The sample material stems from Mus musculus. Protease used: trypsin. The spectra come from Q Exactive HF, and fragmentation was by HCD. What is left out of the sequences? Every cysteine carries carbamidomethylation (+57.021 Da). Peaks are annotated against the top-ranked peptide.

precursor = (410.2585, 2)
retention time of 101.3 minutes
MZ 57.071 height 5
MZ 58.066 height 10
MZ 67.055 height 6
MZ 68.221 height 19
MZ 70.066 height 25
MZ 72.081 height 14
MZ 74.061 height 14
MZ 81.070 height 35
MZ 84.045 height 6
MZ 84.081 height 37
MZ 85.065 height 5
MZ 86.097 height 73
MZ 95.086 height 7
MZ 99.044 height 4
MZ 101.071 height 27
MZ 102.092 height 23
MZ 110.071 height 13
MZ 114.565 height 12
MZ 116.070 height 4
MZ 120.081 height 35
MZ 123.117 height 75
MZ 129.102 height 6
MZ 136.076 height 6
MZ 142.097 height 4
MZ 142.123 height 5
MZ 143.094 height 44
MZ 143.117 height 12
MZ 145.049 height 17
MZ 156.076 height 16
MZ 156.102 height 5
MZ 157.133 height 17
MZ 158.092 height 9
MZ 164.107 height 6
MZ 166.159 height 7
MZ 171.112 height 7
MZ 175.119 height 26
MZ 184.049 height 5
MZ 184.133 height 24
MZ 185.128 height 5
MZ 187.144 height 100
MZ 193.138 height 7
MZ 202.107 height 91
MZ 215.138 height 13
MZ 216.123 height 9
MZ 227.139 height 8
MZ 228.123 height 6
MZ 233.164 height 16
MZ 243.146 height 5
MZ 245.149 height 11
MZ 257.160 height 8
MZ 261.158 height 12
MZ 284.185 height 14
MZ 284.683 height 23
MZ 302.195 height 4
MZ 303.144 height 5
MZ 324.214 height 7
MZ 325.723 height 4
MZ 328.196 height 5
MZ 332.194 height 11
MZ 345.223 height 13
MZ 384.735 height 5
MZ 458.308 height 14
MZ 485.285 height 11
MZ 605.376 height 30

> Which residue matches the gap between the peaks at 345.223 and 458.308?
It works out to 113.085, which fits leucine or isoleucine (L/I) (residue mass 113.084).

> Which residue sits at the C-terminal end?
R (arginine).

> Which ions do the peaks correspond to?
175.119 [y1]; 345.223 [y3]; 458.308 [y4]; 605.376 [y5]; 215.138 [b2]; 158.092 [y1-NH3]; 257.160 [y2-NH3]; 328.196 [y3-NH3]; 74.061 [a1]; 187.144 [a2]; 332.194 [internal FLA]; 72.081 [immonium V]; 86.097 [immonium L/I]; 120.081 [immonium F]

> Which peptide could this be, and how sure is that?
TLFLAVR (confidence 98%)

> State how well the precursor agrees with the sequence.
With a calculated m/z of 410.2580, the error comes to +1.2 ppm.